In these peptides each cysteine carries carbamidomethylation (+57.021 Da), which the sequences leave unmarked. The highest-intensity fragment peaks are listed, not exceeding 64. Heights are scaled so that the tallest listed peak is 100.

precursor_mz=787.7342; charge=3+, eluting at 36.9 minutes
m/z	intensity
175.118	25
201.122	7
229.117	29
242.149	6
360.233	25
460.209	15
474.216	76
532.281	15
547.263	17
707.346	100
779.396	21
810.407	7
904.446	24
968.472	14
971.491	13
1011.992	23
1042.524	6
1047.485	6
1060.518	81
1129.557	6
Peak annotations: y1 +R at 175.118, y3 +KG at 360.233, y5 +GD at 532.281, y15^2+ at 810.407, y17^2+ +ST at 904.446, y19^2+ +GA at 968.472, y20^2+ +S at 1011.992, y21^2+ +P at 1060.518, y21^3+ at 707.346, b3 +AAV at 242.149, internal VE-CO at 201.122, internal VE at 229.117
Candidates:
  AAVPSGASTGAFEAVELRDGDKGR (confidence 0.90)
Chemical formula: C99H161N31O36; Calculated mass: 2360.1721 Da; Error: +3.7 ppm; Intensity explained: 69%; Backbone bonds with an ion: 8 of 23; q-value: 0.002; Neutral mass: 2360.181 Da; Order not fixed by the main ion series: A1-V3, G6-A7, S8-T9, G10-D19, G20-D21, K22-G23

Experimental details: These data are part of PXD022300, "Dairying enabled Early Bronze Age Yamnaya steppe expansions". Experimental condition: organism: Homo sapiens; material: dental calculus (ancient). Protease: trypsin. The mass spectrometer used for acquisition was Q Exactive HF.